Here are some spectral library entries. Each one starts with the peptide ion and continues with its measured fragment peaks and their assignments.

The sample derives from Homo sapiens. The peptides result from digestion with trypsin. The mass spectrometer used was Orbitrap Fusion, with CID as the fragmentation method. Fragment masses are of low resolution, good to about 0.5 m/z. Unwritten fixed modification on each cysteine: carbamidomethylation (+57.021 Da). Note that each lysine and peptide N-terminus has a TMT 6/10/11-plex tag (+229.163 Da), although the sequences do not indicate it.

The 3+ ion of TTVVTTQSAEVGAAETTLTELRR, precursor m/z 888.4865
- 331.25 [9] <y2 or b1>
- 407.78 [10]
- 432.33 [13] <b2>
- 444.60 [17]
- 495.51 [26] <y8²⁺>
- 515.55 [21]
- 531.39 [36] <b3>
- 551.03 [12]
- 598.56 [11]
- 630.55 [71] <b4>
- 657.36 [9] <y5-NH3>
- 659.43 [14] <y12²⁺>
- 674.03 [10] <b11²⁺>
- 688.94 [17]
- 708.97 [56] <y13²⁺>
- 731.46 [32] <b5>
- 745.55 [20]
- 770.39 [10] <y6-NH3>
- 773.61 [10] <y14²⁺ or b14²⁺>
- 781.07 [25]
- 809.04 [10] <y15²⁺>
- 814.28 [13]
- 815.35 [11]
- 832.50 [21] <b6>
- 844.35 [11]
- 852.27 [14]
- 853.34 [26]
- 859.13 [19]
- 861.81 [20]
- 866.56 [13]
- 867.39 [17]
- 868.15 [25]
- 870.29 [15]
- 871.33 [15]
- 873.86 [87]
- 876.55 [29]
- 929.38 [23]
- 960.41 [24] <b7>
- 967.13 [19] <y18²⁺>
- 972.24 [17]
- 1017.55 [51] <y19²⁺>
- 1047.53 [13] <b8>
- 1066.72 [37]
- 1067.53 [31]
- 1100.31 [9]
- 1101.27 [16]
- 1116.24 [18]
- 1116.92 [15] <y21²⁺>
- 1118.27 [12]
- 1167.17 [68] <y22²⁺ or b21²⁺>
- 1172.33 [21]
- 1217.55 [36]
- 1230.70 [10] <b10-NH3>
- 1231.65 [15]
- 1236.07 [22]
- 1244.18 [22]
- 1245.20 [58] <b22²⁺>
- 1247.36 [26]
- 1248.33 [12]
- 1252.87 [86]
- 1253.74 [100]
- 1300.55 [30]
- 1301.50 [10]
- 1346.52 [16]
Confidence: very strong

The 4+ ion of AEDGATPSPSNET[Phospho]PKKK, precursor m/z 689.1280
- 396.79 [63]
- 424.57 [3]
- 430.05 [2] <b2>
- 451.06 [2]
- 457.17 [2]
- 515.67 [3]
- 516.98 [5]
- 545.21 [6] <b3>
- 563.26 [6]
- 566.95 [10] <y8³⁺ or y9-H3PO4³⁺>
- 572.74 [2]
- 594.70 [11] <y4²⁺>
- 599.53 [7]
- 602.27 [2] <b4>
- 614.21 [3]
- 622.66 [2]
- 628.23 [18]
- 631.66 [2]
- 634.32 [3]
- 636.03 [2] <y5-H3PO4²⁺>
- 648.35 [52]
- 654.66 [6]
- 655.79 [4]
- 660.69 [49] <y11³⁺>
- 662.24 [2]
- 664.79 [100] <precursor-H3PO4⁴⁺>
- 665.96 [4]
- 667.85 [2]
- 669.31 [17]
- 673.31 [7] <b5>
- 674.26 [2] <b5+i>
- 678.46 [2]
- 680.30 [6]
- 731.57 [2]
- 737.51 [3]
- 756.12 [4]
- 757.53 [2] <y7-H3PO4²⁺>
- 771.43 [2]
- 772.32 [24]
- 774.23 [13] <b6>
- 775.39 [4] <b6+i>
- 789.82 [2]
- 793.80 [2]
- 801.10 [2] <y8-H3PO4²⁺>
- 833.67 [4]
- 834.51 [2]
- 849.27 [4]
- 850.15 [7]
- 858.36 [3]
- 861.10 [4]
- 866.23 [7]
- 867.38 [3]
- 889.63 [2]
- 898.03 [3]
- 898.83 [5]
- 933.09 [2]
- 941.22 [4]
- 942.14 [8] <y10²⁺>
- 958.25 [3]
- 959.38 [2]
- 981.67 [2]
- 990.69 [8] <y11²⁺>
- 1468.70 [4] <b13-H3PO4>
- 1469.64 [4] <b13-H3PO4+i>
Confidence: strong